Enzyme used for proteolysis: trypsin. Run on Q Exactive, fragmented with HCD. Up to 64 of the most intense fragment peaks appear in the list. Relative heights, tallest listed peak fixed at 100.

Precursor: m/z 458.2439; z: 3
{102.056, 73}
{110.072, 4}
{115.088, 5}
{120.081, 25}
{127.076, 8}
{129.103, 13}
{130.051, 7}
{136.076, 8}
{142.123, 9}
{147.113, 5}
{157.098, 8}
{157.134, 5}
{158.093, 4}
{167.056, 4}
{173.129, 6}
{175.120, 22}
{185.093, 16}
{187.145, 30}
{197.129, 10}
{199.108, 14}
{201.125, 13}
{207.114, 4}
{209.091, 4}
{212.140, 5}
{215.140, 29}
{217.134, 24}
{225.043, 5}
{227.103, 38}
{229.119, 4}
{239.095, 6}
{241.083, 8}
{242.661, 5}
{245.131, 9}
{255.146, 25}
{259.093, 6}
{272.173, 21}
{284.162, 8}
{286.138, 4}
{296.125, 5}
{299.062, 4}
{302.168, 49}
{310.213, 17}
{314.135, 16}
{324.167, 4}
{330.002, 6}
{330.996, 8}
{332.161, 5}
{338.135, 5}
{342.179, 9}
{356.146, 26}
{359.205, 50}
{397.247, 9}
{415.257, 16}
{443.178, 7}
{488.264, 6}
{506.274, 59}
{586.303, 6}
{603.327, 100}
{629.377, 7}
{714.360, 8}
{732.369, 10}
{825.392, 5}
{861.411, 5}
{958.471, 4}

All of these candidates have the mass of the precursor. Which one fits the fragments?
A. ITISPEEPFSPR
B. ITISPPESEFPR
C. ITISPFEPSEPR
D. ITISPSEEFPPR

The answer is ITISPEEPFSPR, option A. b and y ion matches: 11 for A, 6 for B, 6 for C and 6 for D.

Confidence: 0.99
Annotated peaks:
102.056 imm. E
120.081 imm. F
157.098 SP-28 internal
158.093 y1-17
173.129 IS-28 internal
175.120 y1
185.093 SP internal
187.145 a2
197.129 b2-18
199.108 PE-28 internal
201.125 IS internal
209.091 PE-18 internal
215.140 b2
227.103 PE internal
241.083 EE-18 internal
245.131 y4-17^2
255.146 y2-17
259.093 EE internal
272.173 y2
296.125 SPE-18 internal
302.168 y5^2
310.213 b3-18
314.135 SPE internal
332.161 PFS internal
338.135 PEE-18 internal
342.179 y3-17
356.146 PEE internal
359.205 y3
397.247 b4-18
415.257 b4
443.178 SPEE internal
488.264 y4-18
506.274 y4
586.303 y5-17
603.327 y5
714.360 y6-18
732.369 y6
861.411 y7
958.471 y8